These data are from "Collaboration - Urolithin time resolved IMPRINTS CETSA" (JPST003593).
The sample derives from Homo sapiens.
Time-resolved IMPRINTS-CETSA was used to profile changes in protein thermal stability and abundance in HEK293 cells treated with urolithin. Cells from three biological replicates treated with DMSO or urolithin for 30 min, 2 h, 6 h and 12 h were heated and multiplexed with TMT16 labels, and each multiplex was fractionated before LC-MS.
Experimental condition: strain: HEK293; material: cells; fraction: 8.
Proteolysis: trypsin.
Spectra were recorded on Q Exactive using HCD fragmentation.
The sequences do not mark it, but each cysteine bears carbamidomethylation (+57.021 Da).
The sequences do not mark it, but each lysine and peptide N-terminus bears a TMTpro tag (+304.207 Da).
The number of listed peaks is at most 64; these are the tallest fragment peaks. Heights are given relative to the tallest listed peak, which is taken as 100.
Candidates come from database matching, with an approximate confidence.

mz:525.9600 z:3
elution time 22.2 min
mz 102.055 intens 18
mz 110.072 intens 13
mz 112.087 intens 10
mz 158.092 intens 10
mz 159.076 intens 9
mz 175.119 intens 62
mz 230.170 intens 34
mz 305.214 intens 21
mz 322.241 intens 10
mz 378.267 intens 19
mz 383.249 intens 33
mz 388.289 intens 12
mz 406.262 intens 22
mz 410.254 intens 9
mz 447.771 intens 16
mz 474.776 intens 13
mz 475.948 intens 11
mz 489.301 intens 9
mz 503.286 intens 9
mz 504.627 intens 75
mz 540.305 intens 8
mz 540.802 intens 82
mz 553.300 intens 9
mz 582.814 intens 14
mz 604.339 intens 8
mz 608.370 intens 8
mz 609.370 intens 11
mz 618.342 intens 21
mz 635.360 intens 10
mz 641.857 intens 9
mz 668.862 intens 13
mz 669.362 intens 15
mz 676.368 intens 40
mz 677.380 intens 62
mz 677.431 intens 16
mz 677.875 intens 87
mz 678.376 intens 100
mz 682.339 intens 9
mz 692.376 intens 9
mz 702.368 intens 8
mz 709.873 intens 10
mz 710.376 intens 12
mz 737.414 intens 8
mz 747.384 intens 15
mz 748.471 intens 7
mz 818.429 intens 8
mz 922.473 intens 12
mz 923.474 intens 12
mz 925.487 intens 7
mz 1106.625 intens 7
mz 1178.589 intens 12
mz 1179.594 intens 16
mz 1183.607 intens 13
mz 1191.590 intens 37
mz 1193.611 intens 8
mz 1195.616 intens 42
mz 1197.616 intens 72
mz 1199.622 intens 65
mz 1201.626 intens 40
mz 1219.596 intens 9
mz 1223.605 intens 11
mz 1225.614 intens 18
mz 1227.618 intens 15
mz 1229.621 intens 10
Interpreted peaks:
  175.119 y(1)+
  383.249 y(4)++
  447.771 y(5)++
  406.262 b(1)+
  553.300 b(2)+
  682.339 b(3)+
  158.092 y(1)-NH3+
  677.431 y(3)-NH3+
  748.471 y(4)-NH3+
  503.286 y(6)-H2O++
  489.301 b(2)-CH4SO+
  618.342 b(3)-CH4SO+
  747.384 b(4)-CH4SO+
  692.376 b(7)-H2O++
  378.267 a(1)+
  504.627 parent-CH4SO+++
  102.055 imm(E)
  112.087 imm(R-NH3)
  305.214 cleaved tag
Putative peptide: TM[Oxidation]EEASKR (confidence 0.99)
PTMs: oxidation on M2 | Elemental formula: C53[13C]14H116N14[15N]4O22S | Monoisotopic mass: 1574.8583 Da | Mass error: -0.1 ppm | Intensity explained: 27% | Organism: Homo sapiens